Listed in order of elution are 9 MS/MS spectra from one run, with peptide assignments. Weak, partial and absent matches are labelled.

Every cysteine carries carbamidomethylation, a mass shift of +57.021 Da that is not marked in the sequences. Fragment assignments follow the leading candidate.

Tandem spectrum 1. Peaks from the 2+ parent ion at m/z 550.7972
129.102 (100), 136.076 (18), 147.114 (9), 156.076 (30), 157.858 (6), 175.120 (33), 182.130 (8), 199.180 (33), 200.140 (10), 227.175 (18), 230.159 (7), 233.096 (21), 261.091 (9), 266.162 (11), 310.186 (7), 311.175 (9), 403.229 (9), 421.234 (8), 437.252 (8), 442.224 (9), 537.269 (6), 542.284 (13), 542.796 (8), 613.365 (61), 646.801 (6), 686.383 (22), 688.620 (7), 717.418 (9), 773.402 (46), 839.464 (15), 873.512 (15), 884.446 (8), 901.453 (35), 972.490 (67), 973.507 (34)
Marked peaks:
ion	m/z
y1	175.120
y3	403.229
y5	613.365
y6	773.402
y7	901.453
y8	972.490
b2	200.140
y7-H2O 2+	442.224
b2-H2O	182.130
b3-H2O	310.186
p-NH3 2+	542.284
Assignment: KAQCPIVER
Match confidence: 0.98
Mods: only the fixed ones
Elemental formula: C46H81N15O14S
Backbone bonds with an ion: 6 of 8

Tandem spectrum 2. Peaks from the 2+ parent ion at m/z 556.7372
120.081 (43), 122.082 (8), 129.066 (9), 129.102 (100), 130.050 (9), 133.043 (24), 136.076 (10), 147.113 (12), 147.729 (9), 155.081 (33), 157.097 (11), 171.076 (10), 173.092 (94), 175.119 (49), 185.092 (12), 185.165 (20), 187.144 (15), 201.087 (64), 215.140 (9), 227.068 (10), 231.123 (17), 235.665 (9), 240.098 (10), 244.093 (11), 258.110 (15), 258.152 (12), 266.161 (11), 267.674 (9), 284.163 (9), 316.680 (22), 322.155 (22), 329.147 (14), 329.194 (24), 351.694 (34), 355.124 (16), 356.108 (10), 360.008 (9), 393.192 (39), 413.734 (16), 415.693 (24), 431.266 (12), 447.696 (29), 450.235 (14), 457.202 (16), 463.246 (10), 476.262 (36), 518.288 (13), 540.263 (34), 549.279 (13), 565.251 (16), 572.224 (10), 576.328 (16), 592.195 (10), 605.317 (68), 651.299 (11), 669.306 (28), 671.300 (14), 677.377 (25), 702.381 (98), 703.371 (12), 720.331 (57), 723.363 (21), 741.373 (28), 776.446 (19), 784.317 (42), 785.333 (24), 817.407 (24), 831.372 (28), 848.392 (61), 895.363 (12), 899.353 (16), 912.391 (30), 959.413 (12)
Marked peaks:
ion	m/z
y1	175.119
y2	322.155
y3	393.192
y4	540.263
y5	669.306
y6	784.317
y7	912.391
b2	201.087
b3	329.147
y3-CH4SO	329.194
y4-CH4SO	476.262
y5-H2O	651.299
y6-CH4SO	720.331
y7-CH4SO	848.392
y7-NH3	895.363
y7-H2O 2+	447.696
a2	173.092
immonium F	120.081
Assignment: AEQDEFAM[Oxidation]R
Match confidence: 0.99
Mods: oxidation on M8
Elemental formula: C45H69N13O18S
Backbone bonds with an ion: 7 of 8

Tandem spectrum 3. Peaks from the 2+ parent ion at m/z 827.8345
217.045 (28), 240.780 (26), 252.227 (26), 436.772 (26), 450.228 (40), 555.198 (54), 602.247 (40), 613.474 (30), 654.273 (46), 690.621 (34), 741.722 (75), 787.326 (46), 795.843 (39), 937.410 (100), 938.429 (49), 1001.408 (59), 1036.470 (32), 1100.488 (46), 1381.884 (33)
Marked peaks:
ion	m/z
y4	450.228
y9	1001.408
y10	1100.488
b5	555.198
b6	654.273
y9-CH4SO	937.410
p-CH4SO 2+	795.843
Assignment: DMGNHVSMM[Oxidation]ADSTSR
Match confidence: 0.30
Other contenders: DMGNHVSM[Oxidation]MADSTSR 0.25
Positional isomers that this scan does not fully resolve.

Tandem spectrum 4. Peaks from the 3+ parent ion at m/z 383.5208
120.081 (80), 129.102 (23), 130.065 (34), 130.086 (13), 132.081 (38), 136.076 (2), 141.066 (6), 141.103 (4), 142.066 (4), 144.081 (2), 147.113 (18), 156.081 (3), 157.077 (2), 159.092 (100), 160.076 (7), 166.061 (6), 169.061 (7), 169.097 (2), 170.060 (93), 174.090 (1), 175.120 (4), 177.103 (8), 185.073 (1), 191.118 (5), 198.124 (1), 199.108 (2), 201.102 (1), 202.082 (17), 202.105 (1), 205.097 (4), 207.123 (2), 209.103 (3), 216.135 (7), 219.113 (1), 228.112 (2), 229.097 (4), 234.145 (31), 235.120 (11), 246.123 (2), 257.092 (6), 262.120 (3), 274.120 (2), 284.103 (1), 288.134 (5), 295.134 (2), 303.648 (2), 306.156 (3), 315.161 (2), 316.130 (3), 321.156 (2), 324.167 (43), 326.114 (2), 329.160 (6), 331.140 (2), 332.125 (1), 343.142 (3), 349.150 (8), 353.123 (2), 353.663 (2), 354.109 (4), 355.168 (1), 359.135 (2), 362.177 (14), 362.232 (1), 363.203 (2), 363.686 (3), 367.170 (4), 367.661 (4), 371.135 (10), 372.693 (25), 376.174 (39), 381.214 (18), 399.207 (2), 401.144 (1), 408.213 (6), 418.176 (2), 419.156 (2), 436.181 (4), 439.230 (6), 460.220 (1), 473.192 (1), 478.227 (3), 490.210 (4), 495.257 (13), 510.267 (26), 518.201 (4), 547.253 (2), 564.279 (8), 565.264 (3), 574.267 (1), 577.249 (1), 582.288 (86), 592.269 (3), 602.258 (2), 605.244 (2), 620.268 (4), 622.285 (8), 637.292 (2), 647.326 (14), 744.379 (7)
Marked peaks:
ion	m/z
y1	175.120
y4	510.267
y5	647.326
y5 2+	324.167
y6	744.379
y6 2+	372.693
y7 2+	408.213
y2-NH3	321.156
y5-H2O 2+	315.161
y6-H2O 2+	363.686
y7-H2O 2+	399.207
b2-H2O	169.061
b3-H2O	316.130
int(APH)	306.156
immonium F	120.081
immonium Y	136.076
Assignment: EGFAPHTAYR
Match confidence: 0.98
Mods: none
Elemental formula: C52H73N15O15
Backbone bonds with an ion: 5 of 9

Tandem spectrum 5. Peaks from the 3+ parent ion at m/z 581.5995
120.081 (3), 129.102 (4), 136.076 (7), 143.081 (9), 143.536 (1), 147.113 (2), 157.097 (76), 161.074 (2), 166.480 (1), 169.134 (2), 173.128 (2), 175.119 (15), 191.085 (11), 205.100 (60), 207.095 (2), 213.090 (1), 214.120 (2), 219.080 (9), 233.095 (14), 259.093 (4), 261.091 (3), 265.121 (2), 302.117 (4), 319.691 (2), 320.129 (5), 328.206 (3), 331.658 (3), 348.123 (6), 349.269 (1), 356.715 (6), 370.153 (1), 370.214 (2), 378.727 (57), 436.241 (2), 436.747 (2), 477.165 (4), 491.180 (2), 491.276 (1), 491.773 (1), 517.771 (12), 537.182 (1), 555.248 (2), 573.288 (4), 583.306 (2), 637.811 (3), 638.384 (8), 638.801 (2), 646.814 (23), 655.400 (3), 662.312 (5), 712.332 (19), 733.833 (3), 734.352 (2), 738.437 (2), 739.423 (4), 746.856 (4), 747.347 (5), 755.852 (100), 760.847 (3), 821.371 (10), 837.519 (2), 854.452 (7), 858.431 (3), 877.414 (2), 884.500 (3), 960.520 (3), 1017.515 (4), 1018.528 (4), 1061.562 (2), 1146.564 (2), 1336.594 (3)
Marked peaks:
ion	m/z
y1	175.119
y5	655.400
y5 2+	328.206
y6 2+	378.727
y7 2+	436.241
y8 2+	517.771
y10 2+	646.814
y11 2+	712.332
y12 2+	755.852
y13 2+	821.371
b2	233.095
b3	320.129
y5-NH3 2+	319.691
y6-H2O	738.437
y6-NH3	739.423
y6-NH3 2+	370.214
y7-NH3	854.452
y8-NH3	1017.515
y9-NH3	1146.564
y9-H2O 2+	573.288
y10-H2O 2+	637.811
b3-H2O	302.117
a2	205.100
int(MS-CO)	191.085
int(MS)	219.080
int(EE)	259.093
int(ME)	261.091
int(SME)	348.123
int(SMEE)	477.165
int(EEYD)	537.182
immonium Y	136.076
Assignment: TMSMEEYDTPNLRR
Match confidence: 0.99
Mods: none
Elemental formula: C71H115N21O26S2
Backbone bonds with an ion: 9 of 13

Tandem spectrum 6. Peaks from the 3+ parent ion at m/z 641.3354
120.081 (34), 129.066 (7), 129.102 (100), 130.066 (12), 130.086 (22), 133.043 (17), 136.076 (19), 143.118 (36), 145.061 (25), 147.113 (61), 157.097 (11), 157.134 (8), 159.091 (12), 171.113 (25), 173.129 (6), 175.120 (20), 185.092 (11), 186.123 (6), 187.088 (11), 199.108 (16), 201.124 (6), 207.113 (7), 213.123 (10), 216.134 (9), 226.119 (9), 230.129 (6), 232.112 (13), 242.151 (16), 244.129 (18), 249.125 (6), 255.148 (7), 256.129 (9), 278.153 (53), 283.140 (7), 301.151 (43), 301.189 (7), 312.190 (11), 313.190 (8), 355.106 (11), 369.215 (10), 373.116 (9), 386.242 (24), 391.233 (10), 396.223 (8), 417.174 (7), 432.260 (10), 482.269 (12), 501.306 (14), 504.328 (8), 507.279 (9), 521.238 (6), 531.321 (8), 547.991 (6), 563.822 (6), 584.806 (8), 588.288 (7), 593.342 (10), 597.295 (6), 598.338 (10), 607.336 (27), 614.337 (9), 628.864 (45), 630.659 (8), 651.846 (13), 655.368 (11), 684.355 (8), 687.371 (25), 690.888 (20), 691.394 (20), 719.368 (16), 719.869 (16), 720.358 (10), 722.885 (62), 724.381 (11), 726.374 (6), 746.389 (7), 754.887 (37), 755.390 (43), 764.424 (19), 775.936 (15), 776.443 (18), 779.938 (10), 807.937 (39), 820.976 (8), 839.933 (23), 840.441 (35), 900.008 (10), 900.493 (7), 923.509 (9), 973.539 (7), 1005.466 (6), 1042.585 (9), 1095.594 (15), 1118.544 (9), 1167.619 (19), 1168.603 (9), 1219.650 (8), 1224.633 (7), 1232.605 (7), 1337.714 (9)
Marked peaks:
ion	m/z
y1	147.113
y2	278.153
y3	391.233
y4	504.328
y10	1219.650
y12 2+	719.368
y13 2+	754.887
y15 2+	839.933
b2	145.061
b3	244.129
b4	301.151
y1-H2O	129.102
y1-NH3	130.086
y12-CH4SO 2+	687.371
y13-CH4SO 2+	722.885
y15-CH4SO 2+	807.937
b3-H2O	226.119
b4-H2O	283.140
b5-H2O	396.223
b9-CH4SO	726.374
b12-NH3 2+	588.288
a3	216.134
int(GIA)	242.151
int(GIAA)	313.190
y12 2+ 13C	719.869
y13 2+ 13C	755.390
y15 2+ 13C	840.441
Assignment: SGVGIAAM[Oxidation]SVM[Oxidation]RPELIMK
Match confidence: 0.99
Mods: oxidation on M8 and oxidation on M11
Elemental formula: C81H144N22O25S3
Backbone bonds with an ion: 10 of 17

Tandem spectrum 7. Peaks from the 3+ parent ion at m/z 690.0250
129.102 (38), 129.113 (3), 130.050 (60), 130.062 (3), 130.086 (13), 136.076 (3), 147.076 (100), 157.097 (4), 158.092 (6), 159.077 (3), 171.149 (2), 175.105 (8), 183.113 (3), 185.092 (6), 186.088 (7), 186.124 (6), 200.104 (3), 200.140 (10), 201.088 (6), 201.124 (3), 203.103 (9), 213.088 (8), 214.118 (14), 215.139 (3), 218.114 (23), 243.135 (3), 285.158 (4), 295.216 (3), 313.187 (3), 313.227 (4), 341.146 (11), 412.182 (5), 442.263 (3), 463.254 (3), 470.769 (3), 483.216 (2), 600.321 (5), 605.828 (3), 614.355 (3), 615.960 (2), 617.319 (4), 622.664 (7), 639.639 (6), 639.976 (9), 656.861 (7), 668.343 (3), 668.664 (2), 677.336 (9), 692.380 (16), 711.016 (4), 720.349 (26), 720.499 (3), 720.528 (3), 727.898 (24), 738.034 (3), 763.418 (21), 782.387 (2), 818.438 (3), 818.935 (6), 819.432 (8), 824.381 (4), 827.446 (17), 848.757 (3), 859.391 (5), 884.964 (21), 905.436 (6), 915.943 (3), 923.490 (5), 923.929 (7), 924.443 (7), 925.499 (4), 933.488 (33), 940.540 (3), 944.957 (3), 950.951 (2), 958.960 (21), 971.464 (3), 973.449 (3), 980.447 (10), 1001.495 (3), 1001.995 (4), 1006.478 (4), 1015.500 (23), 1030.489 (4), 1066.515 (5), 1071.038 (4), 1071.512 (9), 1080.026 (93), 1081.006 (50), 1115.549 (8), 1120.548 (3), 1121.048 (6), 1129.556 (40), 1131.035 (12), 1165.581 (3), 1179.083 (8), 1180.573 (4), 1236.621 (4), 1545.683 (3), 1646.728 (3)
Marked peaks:
ion	m/z
y8	940.540
y8 2+	470.769
y10 2+	600.321
y11 2+	656.861
y12 2+	692.380
y13 2+	727.898
y14 2+	763.418
y15 2+	827.446
y16 2+	884.964
y17 2+	933.488
y17 3+	622.664
b2	203.103
y1-NH3	158.092
y15-H2O 2+	818.438
y15-NH3 2+	818.935
b2-H2O	185.092
a2	175.105
immonium R	129.113
y15-NH3 2+ 13C	819.432
Assignment: TTPDQAAAIMQPLGEVNRR
Match confidence: 0.99
Mods: none
Elemental formula: C86H146N28O29S
Backbone bonds with an ion: 9 of 18

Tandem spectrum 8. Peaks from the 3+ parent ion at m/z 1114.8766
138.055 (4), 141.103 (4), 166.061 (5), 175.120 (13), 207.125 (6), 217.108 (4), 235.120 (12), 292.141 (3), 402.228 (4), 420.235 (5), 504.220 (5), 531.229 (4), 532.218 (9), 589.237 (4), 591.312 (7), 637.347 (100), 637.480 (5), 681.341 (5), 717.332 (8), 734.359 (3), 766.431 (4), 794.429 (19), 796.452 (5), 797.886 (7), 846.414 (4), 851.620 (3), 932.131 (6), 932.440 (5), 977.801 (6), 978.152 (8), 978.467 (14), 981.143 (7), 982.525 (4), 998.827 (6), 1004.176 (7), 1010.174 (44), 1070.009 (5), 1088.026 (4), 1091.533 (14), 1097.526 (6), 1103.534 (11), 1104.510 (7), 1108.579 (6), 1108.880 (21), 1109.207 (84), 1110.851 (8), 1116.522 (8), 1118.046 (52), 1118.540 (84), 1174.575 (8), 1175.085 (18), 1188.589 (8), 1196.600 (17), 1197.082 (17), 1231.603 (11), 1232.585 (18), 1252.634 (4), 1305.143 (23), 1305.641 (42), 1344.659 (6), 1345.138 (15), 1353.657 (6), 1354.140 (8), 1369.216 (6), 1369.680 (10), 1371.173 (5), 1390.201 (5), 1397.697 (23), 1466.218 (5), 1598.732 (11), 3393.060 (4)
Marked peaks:
ion	m/z
y1	175.120
y5	637.347
y10 2+	591.312
y13 2+	797.886
y19 2+	1118.046
y20 2+	1174.575
y21 2+	1231.603
y22 2+	1305.143
y24 2+	1397.697
y25 2+	1466.218
y26 3+	1010.174
b7	734.359
b24 2+	1353.657
b5-H2O	531.229
b5-NH3	532.218
b6-NH3	589.237
b7-NH3	717.332
b10-NH3	1091.533
b11-NH3	1188.589
b24-H2O 2+	1344.659
b24-NH3 2+	1345.138
p-H2O 3+	1108.880
p-NH3 3+	1109.207
int(PH-CO)	207.125
int(PH)	235.120
int(PHG)	292.141
int(PHGK)	420.235
y19 2+ 13C	1118.540
y20 2+ 13C	1175.085
y22 2+ 13C	1305.641
Assignment: QADPHGKFNLPPSVMEHFETATRDPAFFR
Match confidence: 0.90
Mods: none
Elemental formula: C151H220N42O43S
Backbone bonds with an ion: 11 of 28

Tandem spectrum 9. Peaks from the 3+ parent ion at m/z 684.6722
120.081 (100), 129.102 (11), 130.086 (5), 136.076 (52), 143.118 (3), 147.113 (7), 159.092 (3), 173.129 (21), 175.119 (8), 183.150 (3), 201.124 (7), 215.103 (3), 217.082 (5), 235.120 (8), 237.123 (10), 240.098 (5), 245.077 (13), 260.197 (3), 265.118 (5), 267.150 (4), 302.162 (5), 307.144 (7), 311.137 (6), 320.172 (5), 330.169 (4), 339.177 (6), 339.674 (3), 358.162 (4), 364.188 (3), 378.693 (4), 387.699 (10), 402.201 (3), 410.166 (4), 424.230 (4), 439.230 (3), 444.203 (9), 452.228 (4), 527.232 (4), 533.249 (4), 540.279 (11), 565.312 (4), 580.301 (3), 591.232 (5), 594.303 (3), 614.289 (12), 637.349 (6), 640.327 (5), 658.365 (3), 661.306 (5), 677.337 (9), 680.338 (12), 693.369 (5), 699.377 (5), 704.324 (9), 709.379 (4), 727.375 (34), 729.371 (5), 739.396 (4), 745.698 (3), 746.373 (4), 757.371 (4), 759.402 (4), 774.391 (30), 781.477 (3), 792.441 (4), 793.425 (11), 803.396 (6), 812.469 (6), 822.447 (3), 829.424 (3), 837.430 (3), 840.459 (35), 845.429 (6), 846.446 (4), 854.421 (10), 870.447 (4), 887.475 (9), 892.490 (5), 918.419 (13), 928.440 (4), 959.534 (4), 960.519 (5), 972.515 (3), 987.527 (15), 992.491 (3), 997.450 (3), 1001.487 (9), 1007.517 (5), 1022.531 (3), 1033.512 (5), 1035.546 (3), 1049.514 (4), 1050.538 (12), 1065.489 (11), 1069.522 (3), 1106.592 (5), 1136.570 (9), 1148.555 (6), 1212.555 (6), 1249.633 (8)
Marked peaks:
ion	m/z
y1	147.113
y2	307.144
y3	444.203
y8	1065.489
y8 2+	533.249
y9	1212.555
b5	614.289
b6	727.375
b6 2+	364.188
b7	840.459
b8	987.527
y1-H2O	129.102
y1-NH3	130.086
y8-CH4SO	1001.487
y9-CH4SO	1148.555
y12-H2O 2+	746.373
b7-H2O	822.447
a6	699.377
a7	812.469
a8	959.534
immonium F	120.081
Assignment: QREEALIFLDVFM[Oxidation]HCK
Match confidence: 0.40
Other contenders: QREEALILFDVFM[Oxidation]HCK 0.35
The peaks leave doubt about the order of one residue pair.

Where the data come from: Peptides were generated by digestion with trypsin. The mass spectrometer was Q Exactive HF.